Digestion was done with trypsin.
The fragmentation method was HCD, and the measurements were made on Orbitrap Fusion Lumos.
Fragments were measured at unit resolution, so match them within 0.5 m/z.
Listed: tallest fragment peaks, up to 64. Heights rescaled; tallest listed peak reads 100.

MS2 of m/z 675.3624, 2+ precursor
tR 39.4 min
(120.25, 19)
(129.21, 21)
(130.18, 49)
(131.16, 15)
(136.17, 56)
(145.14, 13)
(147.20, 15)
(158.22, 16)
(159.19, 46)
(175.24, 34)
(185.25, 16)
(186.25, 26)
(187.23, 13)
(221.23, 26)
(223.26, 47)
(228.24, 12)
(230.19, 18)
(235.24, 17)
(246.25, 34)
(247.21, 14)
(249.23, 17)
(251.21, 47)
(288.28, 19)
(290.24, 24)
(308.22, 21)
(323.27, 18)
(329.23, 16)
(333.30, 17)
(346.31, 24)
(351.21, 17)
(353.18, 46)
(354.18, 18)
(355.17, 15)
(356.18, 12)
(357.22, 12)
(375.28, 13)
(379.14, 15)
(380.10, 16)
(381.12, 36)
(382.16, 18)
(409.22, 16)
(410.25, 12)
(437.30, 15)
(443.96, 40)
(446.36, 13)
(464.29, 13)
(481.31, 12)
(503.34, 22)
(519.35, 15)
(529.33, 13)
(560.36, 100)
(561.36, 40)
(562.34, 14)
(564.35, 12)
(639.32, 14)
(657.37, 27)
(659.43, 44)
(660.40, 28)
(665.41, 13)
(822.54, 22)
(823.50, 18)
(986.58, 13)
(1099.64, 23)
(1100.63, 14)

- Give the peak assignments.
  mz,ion
147.20,y1
159.19,imm. W
223.26,a2
251.21,b2
333.30,y2
346.31,b3-H2O
353.18,y5(2+)
443.96,b8(2+)
464.29,y3
986.58,y8
1099.64,y9
1100.63,y9 iso1

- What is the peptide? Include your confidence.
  {"HLIGHSLQMWK": "near certain"}

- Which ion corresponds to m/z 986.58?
  m/z: 986.58 | Ion: y8 | Description: the last 8 residues (GHSLQMWK), charge 1+